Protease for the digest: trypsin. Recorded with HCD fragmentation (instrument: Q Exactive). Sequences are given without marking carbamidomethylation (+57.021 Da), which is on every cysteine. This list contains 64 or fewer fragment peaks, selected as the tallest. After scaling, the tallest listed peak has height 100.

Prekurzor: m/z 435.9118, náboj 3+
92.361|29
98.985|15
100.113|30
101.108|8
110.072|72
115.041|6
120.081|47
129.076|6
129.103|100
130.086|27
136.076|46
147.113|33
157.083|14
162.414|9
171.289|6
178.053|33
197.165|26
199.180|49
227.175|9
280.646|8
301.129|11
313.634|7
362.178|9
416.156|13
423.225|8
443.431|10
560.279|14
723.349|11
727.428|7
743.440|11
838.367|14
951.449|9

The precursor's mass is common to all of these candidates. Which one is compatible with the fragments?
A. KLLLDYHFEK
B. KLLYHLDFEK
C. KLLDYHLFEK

Option: A; peptide: KLLLDYHFEK. Matched b and y ions by option: 8 for A, 3 for B and 3 for C.

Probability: 99%
Peak identities: {"101.108": "a1", "110.072": "imm H", "120.081": "imm F", "129.103": "y1-H2O", "130.086": "y1-NH3", "136.076": "imm Y", "147.113": "y1", "199.180": "int(LL-CO)", "227.175": "int(LL)", "280.646": "y4^2", "301.129": "int(YH)", "362.178": "y5^2", "416.156": "int(DYH)", "423.225": "y3", "560.279": "y4", "723.349": "y5", "838.367": "y6", "951.449": "y7"}